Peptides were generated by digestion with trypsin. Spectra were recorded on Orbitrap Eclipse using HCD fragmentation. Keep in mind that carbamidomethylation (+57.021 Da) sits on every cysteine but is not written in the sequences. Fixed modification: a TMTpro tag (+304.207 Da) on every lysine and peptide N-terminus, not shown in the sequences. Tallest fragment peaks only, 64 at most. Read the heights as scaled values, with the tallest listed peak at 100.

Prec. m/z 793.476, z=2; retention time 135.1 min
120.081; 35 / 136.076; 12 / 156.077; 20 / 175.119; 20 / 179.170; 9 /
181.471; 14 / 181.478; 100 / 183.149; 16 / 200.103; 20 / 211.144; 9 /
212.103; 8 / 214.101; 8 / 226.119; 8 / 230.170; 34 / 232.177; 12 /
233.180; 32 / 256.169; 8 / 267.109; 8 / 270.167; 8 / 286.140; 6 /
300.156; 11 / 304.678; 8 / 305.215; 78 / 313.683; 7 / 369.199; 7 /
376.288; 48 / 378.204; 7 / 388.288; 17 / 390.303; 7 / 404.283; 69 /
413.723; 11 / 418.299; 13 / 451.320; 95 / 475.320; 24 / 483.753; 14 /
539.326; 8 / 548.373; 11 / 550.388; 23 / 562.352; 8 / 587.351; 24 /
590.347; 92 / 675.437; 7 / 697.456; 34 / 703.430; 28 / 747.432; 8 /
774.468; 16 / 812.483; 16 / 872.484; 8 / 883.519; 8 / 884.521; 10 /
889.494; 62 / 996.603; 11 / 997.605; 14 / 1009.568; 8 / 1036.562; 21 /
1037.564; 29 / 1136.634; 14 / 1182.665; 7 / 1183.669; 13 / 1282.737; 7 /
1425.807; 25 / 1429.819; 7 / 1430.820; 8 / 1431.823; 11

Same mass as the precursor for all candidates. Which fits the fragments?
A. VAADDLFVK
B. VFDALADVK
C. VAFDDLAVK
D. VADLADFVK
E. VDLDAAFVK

Pick D, VADLADFVK. Ion matches (b and y): 8 for A, 5 for B, 6 for C, 14 for D and 8 for E.

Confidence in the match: confident
Marked peaks: y1 451.32; y2 550.39; y3 697.46; y4 812.48; y5 883.52; y6 996.60; y8 1182.67; b1 404.28; b2 475.32; b3 590.35; b4 703.43; b5 774.47; b6 889.49; b7 1036.56; a1 376.29; a3 562.35; a4 675.44; int(ADL) 300.16; imm. F 120.08; whole tag 305.22